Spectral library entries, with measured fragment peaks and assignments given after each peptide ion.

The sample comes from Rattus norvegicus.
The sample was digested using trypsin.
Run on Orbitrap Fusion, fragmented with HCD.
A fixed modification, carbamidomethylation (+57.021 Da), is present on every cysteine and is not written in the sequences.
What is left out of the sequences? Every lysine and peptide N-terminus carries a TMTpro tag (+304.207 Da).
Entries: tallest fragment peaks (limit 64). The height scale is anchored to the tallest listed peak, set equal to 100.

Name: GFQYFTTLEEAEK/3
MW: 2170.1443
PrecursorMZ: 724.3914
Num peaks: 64
120.08 96 immonium F
136.08 64 immonium Y
155.08 3
159.09 2
167.08 13
173.09 5
175.12 5
183.15 3
185.09 19
187.14 11 int(TL-CO)
193.10 5
195.08 6
213.09 8
215.14 9 int(TL)
230.11 16
230.17 13
231.11 6
232.18 3
233.18 5
241.08 7 int(EE-H2O)
243.13 10 int(LE)
259.09 9 int(EE)
283.14 5
303.33 4
305.21 15 tag ion
312.12 2
314.15 4
319.19 11
323.23 2
327.13 2
362.24 13 b1
388.29 7
394.18 7
400.72 3
418.30 8
451.32 59 y1
474.25 3
481.31 5 a2
509.31 23 b2
515.77 3
526.33 8
552.30 2
557.29 3
562.35 7 y2-H2O
566.29 2
566.80 5
580.36 32 y2
609.37 8 a3
636.36 5
637.36 100 b3
649.38 3
651.40 20 y3
762.43 3 y4-H2O
772.43 12 a4
780.44 10 y4
783.40 2 b4-NH3
799.42 2
800.43 78 b4
909.49 8 y5
919.50 6 a5
947.50 14 b5
1030.53 9 b6-H2O
1048.54 5 b6
1131.58 5 b7-H2O
Confidence: high

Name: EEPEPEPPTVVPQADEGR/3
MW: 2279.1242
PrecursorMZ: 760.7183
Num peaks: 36
120.68 7
136.08 12
142.89 7
158.65 8
161.71 7
168.27 8
180.78 7
199.11 12
225.51 100
227.10 14
230.17 12
232.14 9 y2
245.31 7
287.39 7
301.03 9
361.18 27 y3
395.23 13 int(PPTV)
418.30 10
418.59 7
429.33 8
451.32 9
519.31 13
548.37 27
563.30 43 b2
735.94 9
772.36 78 y7
789.40 25 b4
871.43 10 y8
958.25 8
970.50 8 y9
1071.54 9 y10
1168.59 11 y11
1292.65 9
1450.95 9
1677.04 8
2330.30 10
Confidence: high

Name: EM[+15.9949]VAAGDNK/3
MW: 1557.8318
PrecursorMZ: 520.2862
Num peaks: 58
143.08 4 int(AA)
171.11 1 int(VA)
173.06 6 int(GD)
185.06 3
194.65 6
212.07 2
213.09 1
226.07 5
230.17 11
230.66 3
232.18 3
233.18 3
236.15 6
244.09 5 int(AGD)
251.20 1
253.67 1
259.15 27
269.09 1
277.09 1
282.15 2
285.68 2
287.10 1 int(GDN)
288.08 1
291.15 36
294.69 16
304.21 1
305.21 36 tag ion
326.69 6
348.26 2
388.29 22
392.25 4
406.26 4 a1
433.26 1
434.26 67 b1
451.32 23 y1
461.31 3
489.30 5
490.27 1
517.30 26 b2-CH4SO
548.34 6 y2-NH3
563.28 2 b2-H2O
565.36 18 y2
580.29 4
581.29 100 b2
588.37 7
616.36 15 b3-CH4SO
648.45 1
652.37 14 a3
680.36 37 b3
680.39 4 y3
687.40 9 b4-CH4SO
720.39 2 y4-NH3
723.41 1 a4
737.41 8 y4
751.40 8 b4
758.44 1 b5-CH4SO
808.45 8 y5
822.43 1 b5
Confidence: high